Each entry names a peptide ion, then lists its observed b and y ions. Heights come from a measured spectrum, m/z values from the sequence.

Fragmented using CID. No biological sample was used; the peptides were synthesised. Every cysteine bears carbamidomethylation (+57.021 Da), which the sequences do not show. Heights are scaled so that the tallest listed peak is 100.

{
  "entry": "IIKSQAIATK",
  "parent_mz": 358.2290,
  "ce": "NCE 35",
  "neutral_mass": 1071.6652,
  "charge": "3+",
  "peak_mz": [147.113, 216.644, 227.175, 248.160, 285.684, 319.198, 321.203, 377.745, 423.756, 432.282, 463.787, 480.298, 503.319, 641.398, 718.409],
  "ab": [2, 3, 10, 2, 2, 17, 6, 2, 100, 12, 2, 95, 5, 7, 7],
  "label": ["y1", "y4²⁺", "b2", "y2", "b5²⁺", "y3", "b6²⁺", "b7²⁺", "y8²⁺", "y4", "b9²⁺", "y9²⁺", "y5", "b6", "y7"]
}

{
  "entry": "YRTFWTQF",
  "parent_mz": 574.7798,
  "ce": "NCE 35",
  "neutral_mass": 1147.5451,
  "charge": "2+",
  "peak_mz": [166.086, 294.145, 320.172, 377.687, 395.193, 421.219, 428.211, 492.240, 568.288, 581.272, 728.340, 754.367, 829.388, 855.415, 983.473, 985.489],
  "ab": [6, 14, 17, 10, 35, 4, 18, 100, 17, 3, 5, 98, 22, 48, 82, 3],
  "label": ["y1", "y2", "b2", "b5²⁺", "y3", "b3", "b6²⁺", "b7²⁺", "b4", "y4", "y5", "b5", "y6", "b6", "b7", "y7"]
}

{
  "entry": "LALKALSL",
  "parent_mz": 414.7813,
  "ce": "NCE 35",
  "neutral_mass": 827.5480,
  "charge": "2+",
  "peak_mz": [132.102, 185.128, 219.134, 298.213, 322.721, 332.218, 349.234, 358.239, 403.255, 426.307, 497.345, 531.350, 610.429, 644.434, 697.461, 715.471],
  "ab": [5, 38, 17, 5, 4, 1, 3, 2, 2, 2, 2, 14, 22, 100, 22, 13],
  "label": ["y1", "b2", "y2", "b3", "y6²⁺", "y3", "b7²⁺", "y7²⁺", "y4", "b4", "b5", "y5", "b6", "y6", "b7", "y7"]
}

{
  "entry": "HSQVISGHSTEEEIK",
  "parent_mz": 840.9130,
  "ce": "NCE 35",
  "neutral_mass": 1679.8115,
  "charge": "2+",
  "peak_mz": [260.197, 353.157, 389.239, 452.225, 467.230, 518.282, 558.762, 565.309, 582.276, 646.797, 647.325, 652.341, 664.838, 709.363, 711.318, 728.868, 748.372, 767.860, 772.384, 835.404, 846.422, 933.454, 972.463, 1029.485, 1116.517, 1163.544, 1229.601, 1292.587, 1328.669, 1421.629, 1456.728, 1534.713, 1543.760],
  "ab": [5, 8, 5, 26, 3, 15, 5, 31, 5, 10, 8, 18, 3, 10, 100, 8, 13, 64, 54, 5, 5, 8, 13, 36, 67, 15, 64, 8, 33, 28, 18, 8, 3],
  "label": ["y2", "b3", "y3", "b4", "b9²⁺", "y4", "y10²⁺", "b5", "b11²⁺", "b12²⁺", "y5", "b6", "y12²⁺", "b7", "b13²⁺", "y13²⁺", "y6", "b14²⁺", "y14²⁺", "y7", "b8", "b9", "y8", "y9", "y10", "b11", "y11", "b12", "y12", "b13", "y13", "b14", "y14"]
}

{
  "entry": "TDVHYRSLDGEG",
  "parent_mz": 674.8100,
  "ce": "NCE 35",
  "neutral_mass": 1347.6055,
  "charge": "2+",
  "peak_mz": [217.082, 262.103, 316.150, 377.130, 386.690, 430.206, 448.709, 453.209, 486.749, 490.214, 517.239, 544.262, 566.773, 572.773, 577.246, 616.273, 624.286, 637.294, 733.348, 772.374, 859.406, 896.411, 972.490, 1033.470, 1087.517, 1132.538, 1144.538],
  "ab": [1, 1, 2, 1, 5, 3, 3, 12, 8, 1, 50, 57, 100, 11, 3, 13, 9, 85, 14, 11, 2, 44, 11, 14, 6, 2, 2],
  "label": ["b2", "y3", "b3", "y4", "b6²⁺", "b7²⁺", "y8²⁺", "b4", "b8²⁺", "y5", "y9²⁺", "b9²⁺", "y10²⁺", "b10²⁺", "y6", "b5", "y11²⁺", "b11²⁺", "y7", "b6", "b7", "y8", "b8", "y9", "b9", "y10", "b10"]
}

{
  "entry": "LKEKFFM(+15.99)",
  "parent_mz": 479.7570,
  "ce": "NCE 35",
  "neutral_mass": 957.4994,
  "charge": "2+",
  "peak_mz": [166.053, 242.186, 294.646, 313.122, 323.700, 371.229, 397.234, 423.215, 460.190, 499.324, 588.285, 646.392, 717.328, 793.461, 845.423],
  "ab": [8, 18, 2, 12, 2, 9, 3, 44, 13, 6, 13, 9, 100, 12, 5],
  "label": ["y1", "b2", "y4²⁺", "y2", "b5²⁺", "b3", "b6²⁺", "y6²⁺", "y3", "b4", "y4", "b5", "y5", "b6", "y6"]
}

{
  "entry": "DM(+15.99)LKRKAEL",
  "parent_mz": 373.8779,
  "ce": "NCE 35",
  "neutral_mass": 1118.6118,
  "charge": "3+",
  "peak_mz": [132.102, 263.070, 308.692, 429.282, 430.245, 460.277, 494.766, 502.800, 504.249],
  "ab": [19, 5, 24, 67, 14, 5, 100, 48, 62],
  "label": ["y1", "b2", "y5²⁺", "y7²⁺", "b7²⁺", "y4", "b8²⁺", "y8²⁺", "b4"]
}

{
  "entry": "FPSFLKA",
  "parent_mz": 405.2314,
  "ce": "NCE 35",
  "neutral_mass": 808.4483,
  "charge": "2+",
  "peak_mz": [218.150, 245.128, 283.171, 332.160, 360.708, 478.302, 479.229, 565.334, 592.313, 662.387, 720.408],
  "ab": [6, 29, 2, 100, 13, 5, 3, 68, 12, 31, 5],
  "label": ["y2", "b2", "y5²⁺", "b3", "b6²⁺", "y4", "b4", "y5", "b5", "y6", "b6"]
}